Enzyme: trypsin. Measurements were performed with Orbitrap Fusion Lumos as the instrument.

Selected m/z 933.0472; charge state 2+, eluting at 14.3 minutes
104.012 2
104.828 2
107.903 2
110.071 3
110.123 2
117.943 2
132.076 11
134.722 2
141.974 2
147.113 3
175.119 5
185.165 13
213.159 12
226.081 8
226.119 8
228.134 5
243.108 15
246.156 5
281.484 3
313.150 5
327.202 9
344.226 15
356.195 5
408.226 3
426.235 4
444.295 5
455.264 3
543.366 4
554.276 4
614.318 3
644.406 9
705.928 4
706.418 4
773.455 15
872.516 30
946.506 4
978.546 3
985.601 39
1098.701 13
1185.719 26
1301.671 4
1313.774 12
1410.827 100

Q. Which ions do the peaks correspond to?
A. 175.119 -> y1 +R; 246.156 -> y2 +A; 444.295 -> y4 +VV; 543.366 -> y5 +V; 644.406 -> y6 +T; 773.455 -> y7 +E; 872.516 -> y8 +V; 985.601 -> y9 +L; 1098.701 -> y10 +L; 1185.719 -> y11 +S; 1313.774 -> y12 +Q; 1410.827 -> y13 +P; 705.928 -> y13 2+; 213.159 -> b2 +VL; 327.202 -> b3 +N; 455.264 -> b4 +Q; 185.165 -> a2; 226.119 -> internal QP; 228.134 -> internal LN; 243.108 -> internal NQ; 313.150 -> internal PQS; 356.195 -> internal LNQ; 426.235 -> internal PQSL

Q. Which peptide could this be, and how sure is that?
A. VLNQPQSLLVETVVVAR
Estimated probability: 99%

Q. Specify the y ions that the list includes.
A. y1, y2, y4, y5, y6, y7, y8, y9, y10, y11, y12 and y13.

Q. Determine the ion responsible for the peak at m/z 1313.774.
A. mz=1313.774; ion=y12; description=the last 12 residues (QSLLVETVVVAR), charge 1+

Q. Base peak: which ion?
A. At m/z 1410.827 the ion is y13, which denotes the last 13 residues (PQSLLVETVVVAR), charge 1+.

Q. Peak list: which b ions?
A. b2, b3 and b4.